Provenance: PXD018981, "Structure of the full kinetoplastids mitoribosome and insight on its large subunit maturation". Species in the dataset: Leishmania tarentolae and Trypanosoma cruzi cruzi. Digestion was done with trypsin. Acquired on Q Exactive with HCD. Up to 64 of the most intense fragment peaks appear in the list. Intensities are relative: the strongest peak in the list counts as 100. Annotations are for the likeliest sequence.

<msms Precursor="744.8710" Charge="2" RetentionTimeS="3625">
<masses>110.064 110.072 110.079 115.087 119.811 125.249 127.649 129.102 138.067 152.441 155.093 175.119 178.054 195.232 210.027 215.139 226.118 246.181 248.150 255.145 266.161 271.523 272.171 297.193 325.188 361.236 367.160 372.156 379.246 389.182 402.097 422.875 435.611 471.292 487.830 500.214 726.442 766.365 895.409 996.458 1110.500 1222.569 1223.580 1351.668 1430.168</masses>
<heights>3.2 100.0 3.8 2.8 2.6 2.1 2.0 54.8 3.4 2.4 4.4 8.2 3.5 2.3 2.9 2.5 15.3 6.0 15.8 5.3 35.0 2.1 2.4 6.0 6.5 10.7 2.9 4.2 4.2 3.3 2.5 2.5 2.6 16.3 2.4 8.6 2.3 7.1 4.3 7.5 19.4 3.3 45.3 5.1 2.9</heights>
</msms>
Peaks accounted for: 175.119 is y1, 766.365 is y5, 895.409 is y6, 996.458 is y7, 1110.500 is y8, 1223.580 is y9, 1351.668 is y10, 266.161 is b2, 379.246 is b3, 248.150 is b2-H2O, 361.236 is b3-H2O, 110.072 is immonium H
Best hit: HKLNTEYNQWR - 99%
Modifications: none; Elemental formula: C66H97N21O19; Calculated monoisotopic mass: 1487.7270 Da; Error: +0.3 ppm; Explained intensity: 58%; Stretches of unproven order: Y7-W10